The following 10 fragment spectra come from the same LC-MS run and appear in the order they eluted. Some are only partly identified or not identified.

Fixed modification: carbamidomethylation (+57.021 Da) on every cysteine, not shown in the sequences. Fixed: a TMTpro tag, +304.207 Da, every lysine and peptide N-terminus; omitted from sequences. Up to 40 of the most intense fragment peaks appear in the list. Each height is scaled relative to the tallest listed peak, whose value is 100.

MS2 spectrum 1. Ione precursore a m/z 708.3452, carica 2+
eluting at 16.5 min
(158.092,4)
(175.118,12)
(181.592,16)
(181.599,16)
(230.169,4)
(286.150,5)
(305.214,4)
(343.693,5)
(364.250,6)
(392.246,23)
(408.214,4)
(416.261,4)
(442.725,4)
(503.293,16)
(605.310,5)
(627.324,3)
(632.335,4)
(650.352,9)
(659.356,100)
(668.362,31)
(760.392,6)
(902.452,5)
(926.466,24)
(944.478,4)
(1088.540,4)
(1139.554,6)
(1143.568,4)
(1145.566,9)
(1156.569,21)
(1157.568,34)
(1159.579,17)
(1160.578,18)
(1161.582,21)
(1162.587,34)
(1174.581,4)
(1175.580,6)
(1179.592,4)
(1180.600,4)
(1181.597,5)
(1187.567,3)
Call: SPS[Phospho]QESIGAR (fair) or S[Phospho]PSQESIGAR (speculative)
Same sequence; the site is what is uncertain.
Fragment matches (first sequence):
y(1)-NH3: 158.092
y(1): 175.118
y(3)-NH3: 286.150
cleaved tag: 305.214
a(1): 364.250
b(1): 392.246
y(4): 416.261
y(5): 503.293
y(6): 632.335
precursor-H3PO4^2: 659.356
y(7): 760.392
b(6)-H3PO4: 902.452
y(9)-H3PO4: 926.466

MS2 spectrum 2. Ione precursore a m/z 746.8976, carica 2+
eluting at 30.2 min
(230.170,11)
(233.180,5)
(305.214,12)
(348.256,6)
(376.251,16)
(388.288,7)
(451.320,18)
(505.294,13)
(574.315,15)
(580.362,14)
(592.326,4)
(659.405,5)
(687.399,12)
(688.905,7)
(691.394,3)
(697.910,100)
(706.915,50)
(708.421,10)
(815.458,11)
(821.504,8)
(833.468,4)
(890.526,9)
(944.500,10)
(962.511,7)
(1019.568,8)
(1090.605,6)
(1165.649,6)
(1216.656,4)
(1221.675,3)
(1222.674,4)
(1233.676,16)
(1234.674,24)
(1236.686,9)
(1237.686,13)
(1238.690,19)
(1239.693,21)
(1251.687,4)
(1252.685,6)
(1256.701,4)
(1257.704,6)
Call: AES[Phospho]LQEK (firm)
Fragment matches:
cleaved tag: 305.214
a(1): 348.256
b(1): 376.251
y(1): 451.320
b(2): 505.294
b(3)-H3PO4: 574.315
y(2): 580.362
b(4)-H3PO4: 687.399
y(3)-NH3: 691.394
precursor-H3PO4^2: 697.910
y(3): 708.421
b(5)-H3PO4: 815.458
y(4): 821.504
y(5)-H3PO4: 890.526
b(6)-H3PO4: 944.500
y(6)-H3PO4: 1019.568

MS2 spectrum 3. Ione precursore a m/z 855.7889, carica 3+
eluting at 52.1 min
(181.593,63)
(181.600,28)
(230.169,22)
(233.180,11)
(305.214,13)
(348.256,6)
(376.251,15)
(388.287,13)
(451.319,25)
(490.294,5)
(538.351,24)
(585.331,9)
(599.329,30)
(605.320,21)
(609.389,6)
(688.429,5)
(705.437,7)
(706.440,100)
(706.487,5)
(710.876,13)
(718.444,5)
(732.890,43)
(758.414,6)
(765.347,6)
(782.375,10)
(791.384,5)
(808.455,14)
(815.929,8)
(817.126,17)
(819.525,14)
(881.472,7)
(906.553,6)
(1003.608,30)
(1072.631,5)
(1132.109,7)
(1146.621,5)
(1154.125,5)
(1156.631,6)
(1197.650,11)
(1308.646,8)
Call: AGGDCKPTS[Phospho]PSLPASK (good)
Fragment matches:
cleaved tag: 305.214
a(1): 348.256
b(1): 376.251
y(1): 451.319
b(3): 490.294
y(2): 538.351
b(6)^2: 599.329
b(4): 605.320
y(3): 609.389
y(4)-H2O: 688.429
y(4): 706.440
b(9)-H3PO4^2: 732.890
b(5): 765.347
y(5): 819.525
b(12)-H3PO4^2: 881.472
y(6): 906.553
y(7): 1003.608
y(8)-H3PO4: 1072.631
b(6): 1197.650

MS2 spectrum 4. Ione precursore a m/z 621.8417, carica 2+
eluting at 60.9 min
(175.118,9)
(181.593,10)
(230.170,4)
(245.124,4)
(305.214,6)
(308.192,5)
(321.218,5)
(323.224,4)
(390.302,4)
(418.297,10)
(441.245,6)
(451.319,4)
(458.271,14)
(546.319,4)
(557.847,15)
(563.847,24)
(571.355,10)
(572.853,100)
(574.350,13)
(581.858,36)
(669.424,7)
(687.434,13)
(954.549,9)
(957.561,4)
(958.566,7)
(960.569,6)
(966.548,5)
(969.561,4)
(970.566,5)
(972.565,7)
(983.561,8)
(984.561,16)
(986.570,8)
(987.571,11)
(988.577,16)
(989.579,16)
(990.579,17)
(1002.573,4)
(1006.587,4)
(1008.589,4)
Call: LSS[Phospho]LPVSR (fair) or LS[Phospho]SLPVSR (speculative)
Same sequence; the site is what is uncertain.
Fragment matches (first sequence):
y(1): 175.118
y(2)-NH3: 245.124
cleaved tag: 305.214
a(1): 390.302
b(1): 418.297
y(4)-NH3: 441.245
y(4): 458.271
y(5): 571.355
precursor-H3PO4^2: 572.853
b(3)-H3PO4: 574.350
b(4)-H3PO4: 687.434

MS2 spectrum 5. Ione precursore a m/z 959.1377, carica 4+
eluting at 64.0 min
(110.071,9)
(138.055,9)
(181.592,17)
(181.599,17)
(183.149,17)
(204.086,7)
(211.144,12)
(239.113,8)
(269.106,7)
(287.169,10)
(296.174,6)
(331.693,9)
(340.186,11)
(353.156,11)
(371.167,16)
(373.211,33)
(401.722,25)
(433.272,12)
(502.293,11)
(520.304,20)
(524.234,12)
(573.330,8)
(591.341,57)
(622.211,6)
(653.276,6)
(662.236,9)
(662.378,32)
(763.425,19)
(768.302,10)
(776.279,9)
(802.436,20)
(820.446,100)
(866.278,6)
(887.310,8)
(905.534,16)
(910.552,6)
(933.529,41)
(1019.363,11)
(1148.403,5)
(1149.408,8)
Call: GASAATGIPLES[Phospho]DEDSNDNDNDLENENCMHTN (tentative) or GASAATGIPLESDEDS[Phospho]NDNDNDLENENCMHTN (tentative)
Same sequence; the site is what is uncertain.
Fragment matches (first sequence):
imm. H: 110.071
int IP-CO: 183.149
int IP: 211.144
int HT: 239.113
int MH: 269.106
int PLE: 340.186
y(3)-H2O: 353.156
y(3): 371.167
b(2): 433.272
b(3)-H2O: 502.293
b(3): 520.304
b(4)-H2O: 573.330
b(4): 591.341
int PLES[Phospho]D: 622.211
y(5): 662.236
b(5): 662.378
b(6): 763.425
y(6): 776.279
b(7)-H2O: 802.436
b(7): 820.446
y(7)-H2O: 887.310
a(8): 905.534
b(8): 933.529
y(8): 1019.363
y(9): 1148.403

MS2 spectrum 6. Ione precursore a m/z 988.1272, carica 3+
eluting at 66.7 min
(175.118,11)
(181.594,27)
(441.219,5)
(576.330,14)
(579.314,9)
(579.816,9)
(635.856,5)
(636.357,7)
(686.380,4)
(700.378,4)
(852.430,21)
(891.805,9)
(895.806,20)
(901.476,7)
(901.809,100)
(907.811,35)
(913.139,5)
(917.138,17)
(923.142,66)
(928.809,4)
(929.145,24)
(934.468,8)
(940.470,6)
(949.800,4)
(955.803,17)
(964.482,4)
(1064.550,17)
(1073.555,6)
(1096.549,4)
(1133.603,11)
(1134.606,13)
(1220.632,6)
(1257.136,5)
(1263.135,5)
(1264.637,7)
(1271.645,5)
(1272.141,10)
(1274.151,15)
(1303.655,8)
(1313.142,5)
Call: GVDTVS[Phospho]RS[Phospho]SLEM[Oxidation]SPLAPVTNHER (speculative) or GVDTVS[Phospho]RSS[Phospho]LEM[Oxidation]SPLAPVTNHER (speculative) or GVDTVSRS[Phospho]S[Phospho]LEM[Oxidation]SPLAPVTNHER (speculative) or GVDT[Phospho]VSRS[Phospho]SLEM[Oxidation]SPLAPVTNHER (speculative)
Same sequence; the site is what is uncertain.
Fragment matches (first sequence):
y(1): 175.118
y(3): 441.219
b(3): 576.330
y(7): 852.430
y(10): 1133.603
y(10) iso1: 1134.606
y(11): 1220.632

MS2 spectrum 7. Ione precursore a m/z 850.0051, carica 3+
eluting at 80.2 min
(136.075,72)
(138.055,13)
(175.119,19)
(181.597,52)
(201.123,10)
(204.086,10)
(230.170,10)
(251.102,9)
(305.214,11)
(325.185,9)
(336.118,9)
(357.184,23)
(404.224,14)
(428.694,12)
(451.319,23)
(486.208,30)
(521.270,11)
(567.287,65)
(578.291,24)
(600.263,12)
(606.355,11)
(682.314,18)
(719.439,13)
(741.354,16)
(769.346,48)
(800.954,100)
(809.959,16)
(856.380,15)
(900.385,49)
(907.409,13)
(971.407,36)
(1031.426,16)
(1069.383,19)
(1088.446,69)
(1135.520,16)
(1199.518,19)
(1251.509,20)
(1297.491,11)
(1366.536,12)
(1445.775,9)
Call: S[Phospho]M[Oxidation]GYDDLDYGMMSDYGTAR (firm)
Fragment matches:
imm. Y: 136.075
y(1): 175.119
cleaved tag: 305.214
int GYD: 336.118
y(4): 404.224
b(2)-H3PO4: 521.270
y(5): 567.287
b(3)-H3PO4: 578.291
y(6): 682.314
b(4)-H3PO4: 741.354
y(7): 769.346
b(5)-H3PO4: 856.380
y(8): 900.385
b(6)-H3PO4: 971.407
y(9): 1031.426
b(6): 1069.383
y(10): 1088.446
b(8)-H3PO4: 1199.518
y(11): 1251.509
b(8): 1297.491
y(12): 1366.536

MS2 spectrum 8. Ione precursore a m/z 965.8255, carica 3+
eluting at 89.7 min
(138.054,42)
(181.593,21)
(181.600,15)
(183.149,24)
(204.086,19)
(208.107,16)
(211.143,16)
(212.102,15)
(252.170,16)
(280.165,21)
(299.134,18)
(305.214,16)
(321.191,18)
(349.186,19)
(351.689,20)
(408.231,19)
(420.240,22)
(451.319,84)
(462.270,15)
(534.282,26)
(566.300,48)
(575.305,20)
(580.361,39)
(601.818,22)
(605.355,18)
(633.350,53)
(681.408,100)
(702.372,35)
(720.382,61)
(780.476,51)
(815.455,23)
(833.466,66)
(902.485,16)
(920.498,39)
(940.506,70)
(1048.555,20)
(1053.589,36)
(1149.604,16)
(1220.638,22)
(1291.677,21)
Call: DNVSLSQTAASSS[Phospho]PILCVTEK (fair) or DNVSLSQTAASS[Phospho]SPILCVTEK (speculative) or DNVSLSQTAAS[Phospho]SSPILCVTEK (speculative)
Same sequence; the site is what is uncertain.
Fragment matches (first sequence):
int PI-CO: 183.149
int PI: 211.143
cleaved tag: 305.214
b(1): 420.240
y(1): 451.319
b(2): 534.282
y(2): 580.361
a(3): 605.355
b(3): 633.350
y(3): 681.408
b(4)-H2O: 702.372
b(4): 720.382
y(4): 780.476
b(5)-H2O: 815.455
b(5): 833.466
b(6)-H2O: 902.485
b(6): 920.498
y(5): 940.506
b(7): 1048.555
y(6): 1053.589
b(8): 1149.604
b(9): 1220.638
b(10): 1291.677

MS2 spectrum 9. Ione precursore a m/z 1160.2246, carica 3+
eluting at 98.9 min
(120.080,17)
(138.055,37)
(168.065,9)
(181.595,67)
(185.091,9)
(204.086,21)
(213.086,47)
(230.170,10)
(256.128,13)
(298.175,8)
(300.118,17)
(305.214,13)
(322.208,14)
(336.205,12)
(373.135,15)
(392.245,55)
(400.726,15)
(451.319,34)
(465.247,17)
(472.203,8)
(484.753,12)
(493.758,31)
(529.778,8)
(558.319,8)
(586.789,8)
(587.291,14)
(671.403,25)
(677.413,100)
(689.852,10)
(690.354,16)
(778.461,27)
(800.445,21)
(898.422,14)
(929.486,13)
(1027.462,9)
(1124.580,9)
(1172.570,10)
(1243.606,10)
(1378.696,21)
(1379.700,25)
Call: SPS[Phospho]LEEGADAFISSPDIPGTSEETPEK (tentative) or S[Phospho]PSLEEGADAFISSPDIPGTSEETPEK (speculative)
Same sequence; the site is what is uncertain.
Fragment matches (first sequence):
imm. F: 120.080
int SP: 185.091
int PD: 213.086
int PGT: 256.128
int SPD: 300.118
cleaved tag: 305.214
int EGAD: 373.135
b(1): 392.245
y(1): 451.319
int PGTSE: 472.203
b(3)-H3PO4: 558.319
b(4)-H3PO4: 671.403
y(3): 677.413
y(10)^2: 689.852
y(10)^2 iso1: 690.354
y(4): 778.461
b(5)-H3PO4: 800.445
b(5): 898.422
b(6)-H3PO4: 929.486
b(6): 1027.462
b(9)-H3PO4: 1172.570
b(10)-H3PO4: 1243.606
y(10): 1378.696
y(10) iso1: 1379.700

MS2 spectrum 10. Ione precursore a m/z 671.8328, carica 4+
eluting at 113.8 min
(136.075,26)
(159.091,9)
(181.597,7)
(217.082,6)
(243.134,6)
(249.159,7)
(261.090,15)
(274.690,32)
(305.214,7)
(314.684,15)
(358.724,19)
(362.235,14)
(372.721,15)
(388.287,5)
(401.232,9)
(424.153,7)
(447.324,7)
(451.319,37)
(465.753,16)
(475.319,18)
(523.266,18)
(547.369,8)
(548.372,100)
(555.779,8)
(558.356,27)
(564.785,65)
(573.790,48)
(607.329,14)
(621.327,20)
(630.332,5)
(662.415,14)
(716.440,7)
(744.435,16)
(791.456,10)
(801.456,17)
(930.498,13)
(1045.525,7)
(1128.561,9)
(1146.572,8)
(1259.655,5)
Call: GIT[Phospho]WGEDTLMEYLENPK (firm)
Fragment matches:
imm. Y: 136.075
imm. W: 159.091
int DT: 217.082
int LE: 243.134
int ME: 261.090
y(2)^2: 274.690
cleaved tag: 305.214
b(1): 362.235
int MEY: 424.153
a(2): 447.324
y(1): 451.319
b(2): 475.319
y(2): 548.372
b(3)-H3PO4: 558.356
y(3): 662.415
b(4)-H3PO4: 744.435
y(4): 791.456
b(5)-H3PO4: 801.456
b(6)-H3PO4: 930.498
b(7)-H3PO4: 1045.525
b(8)-H3PO4: 1146.572
b(9)-H3PO4: 1259.655

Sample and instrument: Source species: Mus musculus. Urea lysis, reduction/alkylation, Lys-C/trypsin digestion, TMT16plex (heart, kidney) or TMT11plex (liver) labelling with pooled reference channel, Fe-NTA phosphopeptide enrichment; nanoLC on Orbitrap Eclipse/Lumos, SPS-MS3, FAIMS. Digestion of the proteins employed trypsin. How were the ions fragmented? By HCD.